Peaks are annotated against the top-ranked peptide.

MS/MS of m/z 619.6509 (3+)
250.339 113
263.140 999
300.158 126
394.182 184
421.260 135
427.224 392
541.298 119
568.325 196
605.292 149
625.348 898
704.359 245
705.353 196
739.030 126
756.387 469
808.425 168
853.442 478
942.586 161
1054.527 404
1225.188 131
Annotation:
421.260: y3
427.224: y7++
568.325: y4
605.292: b5
625.348: y5
704.359: b6
756.387: y6
853.442: y7
1054.527: y10
Sequence: YAIQEVVGSGPMGFVFR [secure, 99%]
Modifications: none
Monoisotopic mass: 1855.9291 Da
Explained intensity: 59%
Cleavages seen: 8 of 16
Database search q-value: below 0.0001
Protein match: Protein kinase domain protein (MXAN_2077, Q1DAL7)
Species: Myxococcus xanthus

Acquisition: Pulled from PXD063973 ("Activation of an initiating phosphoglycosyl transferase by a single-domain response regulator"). Species sampled: Myxococcus xanthus DK 1622. Experimental condition: strain: DK1622 background; material: cells. The protease used was trypsin. Spectra were recorded on Orbitrap Exploris 480 using HCD fragmentation.